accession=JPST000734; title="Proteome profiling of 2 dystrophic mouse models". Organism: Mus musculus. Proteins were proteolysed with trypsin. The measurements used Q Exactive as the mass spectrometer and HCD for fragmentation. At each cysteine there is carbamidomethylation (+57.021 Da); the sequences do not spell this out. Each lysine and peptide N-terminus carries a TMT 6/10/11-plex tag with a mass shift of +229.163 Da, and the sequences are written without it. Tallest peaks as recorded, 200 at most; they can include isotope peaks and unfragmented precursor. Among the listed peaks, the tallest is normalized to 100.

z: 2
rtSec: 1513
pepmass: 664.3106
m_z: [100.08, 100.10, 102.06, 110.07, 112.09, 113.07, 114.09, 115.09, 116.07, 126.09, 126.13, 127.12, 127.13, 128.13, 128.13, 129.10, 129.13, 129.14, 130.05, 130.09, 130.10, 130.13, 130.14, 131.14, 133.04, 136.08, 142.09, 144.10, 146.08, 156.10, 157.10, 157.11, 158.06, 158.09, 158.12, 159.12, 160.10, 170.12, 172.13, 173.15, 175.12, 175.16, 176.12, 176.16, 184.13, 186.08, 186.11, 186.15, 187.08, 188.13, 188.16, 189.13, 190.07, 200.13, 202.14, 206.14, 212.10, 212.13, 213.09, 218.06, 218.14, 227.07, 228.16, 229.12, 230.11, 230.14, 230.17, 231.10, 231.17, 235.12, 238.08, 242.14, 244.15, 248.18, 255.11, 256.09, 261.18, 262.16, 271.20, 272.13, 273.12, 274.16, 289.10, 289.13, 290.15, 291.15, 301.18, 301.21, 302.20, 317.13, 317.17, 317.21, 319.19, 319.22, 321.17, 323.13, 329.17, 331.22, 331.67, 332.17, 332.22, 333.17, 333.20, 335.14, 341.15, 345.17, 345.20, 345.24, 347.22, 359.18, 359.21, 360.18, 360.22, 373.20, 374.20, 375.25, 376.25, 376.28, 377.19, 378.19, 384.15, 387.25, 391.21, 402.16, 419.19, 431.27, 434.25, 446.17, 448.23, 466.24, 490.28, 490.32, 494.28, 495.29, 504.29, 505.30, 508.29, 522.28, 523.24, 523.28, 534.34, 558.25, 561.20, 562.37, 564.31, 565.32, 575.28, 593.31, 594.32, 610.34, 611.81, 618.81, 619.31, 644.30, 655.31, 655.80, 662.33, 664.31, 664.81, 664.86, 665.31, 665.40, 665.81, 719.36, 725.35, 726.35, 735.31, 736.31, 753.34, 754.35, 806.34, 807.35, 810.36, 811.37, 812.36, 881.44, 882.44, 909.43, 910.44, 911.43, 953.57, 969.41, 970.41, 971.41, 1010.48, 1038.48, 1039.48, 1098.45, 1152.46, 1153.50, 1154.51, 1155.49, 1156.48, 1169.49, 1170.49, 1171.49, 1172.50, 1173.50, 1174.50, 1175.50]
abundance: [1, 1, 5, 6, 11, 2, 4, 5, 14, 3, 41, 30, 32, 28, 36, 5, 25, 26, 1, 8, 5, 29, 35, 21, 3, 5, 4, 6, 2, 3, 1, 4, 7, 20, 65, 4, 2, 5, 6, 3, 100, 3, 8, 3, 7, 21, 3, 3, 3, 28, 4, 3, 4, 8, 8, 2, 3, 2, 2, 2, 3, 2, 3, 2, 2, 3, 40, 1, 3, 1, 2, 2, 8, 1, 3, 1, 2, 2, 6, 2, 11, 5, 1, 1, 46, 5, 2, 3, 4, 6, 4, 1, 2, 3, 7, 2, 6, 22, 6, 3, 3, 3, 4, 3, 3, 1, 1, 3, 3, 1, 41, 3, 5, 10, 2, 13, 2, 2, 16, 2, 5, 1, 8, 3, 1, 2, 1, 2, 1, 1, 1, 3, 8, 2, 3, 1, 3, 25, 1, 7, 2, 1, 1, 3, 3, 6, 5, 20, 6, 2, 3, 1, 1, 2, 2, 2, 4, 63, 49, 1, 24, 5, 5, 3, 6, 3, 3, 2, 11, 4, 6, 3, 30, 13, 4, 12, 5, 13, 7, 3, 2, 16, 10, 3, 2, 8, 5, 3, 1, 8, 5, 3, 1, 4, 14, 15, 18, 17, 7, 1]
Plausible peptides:
  EYACGVEDR - 99%
PTMs: only the fixed ones; Share of listed intensity explained: 65%; Protein: Titin (Ttn, A2ASS6); Residues: 14680-14688; Observed mass: 1326.607 Da; Peptide ends: one end was not made by the enzyme
Assignments: 175.12 (y1 +R), 290.15 (y2 +D), 419.19 (y3 +E), 575.28 (y5 +GV), 735.31 (y6 +C), 806.34 (y7 +A), 969.41 (y8 +Y), 359.21 (b1 +E), 522.28 (b2 +Y), 593.31 (b3 +A), 753.34 (b4 +C), 810.36 (b5 +G), 909.43 (b6 +V), 1038.48 (b7 +E), 1153.50 (b8 +D), 157.11 (y1-H2O), 158.09 (y1-NH3), 272.13 (y2-H2O), 273.12 (y2-NH3), 402.16 (y3-NH3), 558.25 (y5-NH3), 331.22 (a1), 494.28 (a2), 565.32 (a3), 725.35 (a4), 881.44 (a6), 1010.48 (a7), 655.31 (parent-H2O++), 655.80 (parent-NH3++), 664.31 (parent++), 129.10 (internal GV-CO), 157.10 (internal GV), 218.06 (internal CG), 229.12 (internal VE), 289.10 (internal ACG), 317.13 (internal CGV), 446.17 (internal CGVE), 102.06 (immonium E), 112.09 (immonium R-NH3), 133.04 (immonium C(cam)), 136.08 (immonium Y), 230.17 (cleaved tag), 126.13 (reporter ion), 127.12 (reporter ion), 127.13 (reporter ion), 128.13 (reporter ion), 128.13 (reporter ion), 129.13 (reporter ion), 129.14 (reporter ion), 130.13 (reporter ion), 130.14 (reporter ion), 131.14 (reporter ion), 176.12 (y1 isotope), 231.17 (cleaved tag isotope), 291.15 (y2 isotope), 332.22 (a1 isotope), 360.22 (b1 isotope), 495.29 (a2 isotope), 523.28 (b2 isotope), 594.32 (b3 isotope), 664.81 (parent++ isotope), 665.31 (parent++ 2nd isotope), 665.81 (parent++ 3rd isotope), 726.35 (a4 isotope), 736.31 (y6 isotope), 754.35 (b4 isotope), 807.35 (y7 isotope), 811.37 (b5 isotope), 882.44 (a6 isotope), 910.44 (b6 isotope), 911.43 (b6 2nd isotope), 970.41 (y8 isotope), 971.41 (y8 2nd isotope), 1039.48 (b7 isotope), 1154.51 (b8 isotope)